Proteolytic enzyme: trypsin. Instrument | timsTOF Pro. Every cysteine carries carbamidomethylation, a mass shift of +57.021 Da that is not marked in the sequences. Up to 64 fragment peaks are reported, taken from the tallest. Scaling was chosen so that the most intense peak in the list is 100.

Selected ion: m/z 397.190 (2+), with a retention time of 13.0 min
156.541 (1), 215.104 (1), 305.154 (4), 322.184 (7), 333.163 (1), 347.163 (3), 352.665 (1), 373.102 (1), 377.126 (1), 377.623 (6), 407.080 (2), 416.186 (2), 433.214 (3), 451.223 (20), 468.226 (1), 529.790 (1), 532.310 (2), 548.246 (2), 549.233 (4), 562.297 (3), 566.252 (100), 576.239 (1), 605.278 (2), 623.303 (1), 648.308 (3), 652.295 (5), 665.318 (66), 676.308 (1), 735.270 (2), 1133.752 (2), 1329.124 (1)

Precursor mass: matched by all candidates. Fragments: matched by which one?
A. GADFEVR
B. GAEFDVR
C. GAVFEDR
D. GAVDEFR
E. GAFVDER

Choice D, GAVDEFR.

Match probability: 0.99
Assignments: 305.15: y2-NH3, 322.18: y2, 333.16: y5++, 433.21: y3-H2O, 451.22: y3, 548.25: y4-H2O, 566.25: y4, 665.32: y5